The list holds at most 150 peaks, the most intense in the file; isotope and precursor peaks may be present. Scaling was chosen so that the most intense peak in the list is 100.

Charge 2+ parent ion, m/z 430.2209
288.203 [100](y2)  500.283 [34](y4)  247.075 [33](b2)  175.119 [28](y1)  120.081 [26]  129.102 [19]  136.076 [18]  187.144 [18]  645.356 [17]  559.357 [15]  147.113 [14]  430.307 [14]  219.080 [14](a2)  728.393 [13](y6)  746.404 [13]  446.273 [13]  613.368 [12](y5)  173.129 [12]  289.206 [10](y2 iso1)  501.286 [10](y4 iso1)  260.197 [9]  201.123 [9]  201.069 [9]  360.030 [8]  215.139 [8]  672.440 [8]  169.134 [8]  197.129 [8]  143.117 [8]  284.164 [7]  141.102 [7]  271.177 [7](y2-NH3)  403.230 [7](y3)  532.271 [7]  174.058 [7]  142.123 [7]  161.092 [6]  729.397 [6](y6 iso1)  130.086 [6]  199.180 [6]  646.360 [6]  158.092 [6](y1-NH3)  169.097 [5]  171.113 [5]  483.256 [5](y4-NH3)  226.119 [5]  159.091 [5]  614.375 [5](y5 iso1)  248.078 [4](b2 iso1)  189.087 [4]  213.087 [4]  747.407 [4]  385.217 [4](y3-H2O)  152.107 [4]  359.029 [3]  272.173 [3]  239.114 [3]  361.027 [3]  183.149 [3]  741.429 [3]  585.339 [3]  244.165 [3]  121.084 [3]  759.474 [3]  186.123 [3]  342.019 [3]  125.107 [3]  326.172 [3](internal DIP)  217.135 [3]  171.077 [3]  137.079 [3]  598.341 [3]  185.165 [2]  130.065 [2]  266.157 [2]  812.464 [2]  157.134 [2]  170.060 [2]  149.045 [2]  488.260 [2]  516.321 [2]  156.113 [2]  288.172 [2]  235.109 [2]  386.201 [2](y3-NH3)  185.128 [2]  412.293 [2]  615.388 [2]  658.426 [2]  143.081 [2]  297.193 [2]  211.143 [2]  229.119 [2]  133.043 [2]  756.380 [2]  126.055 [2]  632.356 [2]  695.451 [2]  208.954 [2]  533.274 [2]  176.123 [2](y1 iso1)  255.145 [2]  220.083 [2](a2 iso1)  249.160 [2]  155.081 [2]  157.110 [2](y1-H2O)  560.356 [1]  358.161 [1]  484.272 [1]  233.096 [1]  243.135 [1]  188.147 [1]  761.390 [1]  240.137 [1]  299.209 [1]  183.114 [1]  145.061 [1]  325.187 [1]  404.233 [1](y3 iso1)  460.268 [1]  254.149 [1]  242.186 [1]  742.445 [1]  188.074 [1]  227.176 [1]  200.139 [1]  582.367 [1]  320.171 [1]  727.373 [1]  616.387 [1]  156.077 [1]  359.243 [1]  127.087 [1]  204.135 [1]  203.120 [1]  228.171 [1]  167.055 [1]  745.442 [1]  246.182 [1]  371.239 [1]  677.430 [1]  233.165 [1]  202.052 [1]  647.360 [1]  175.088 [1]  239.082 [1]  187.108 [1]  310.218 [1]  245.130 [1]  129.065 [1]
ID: MDIPDLR
Match confidence: confident, 99%
Formula: C36H62N10O12S
Mass error: +0.4 ppm
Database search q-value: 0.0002

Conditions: Proteins were digested with trypsin. Instrument: Q Exactive HF; fragmentation: HCD.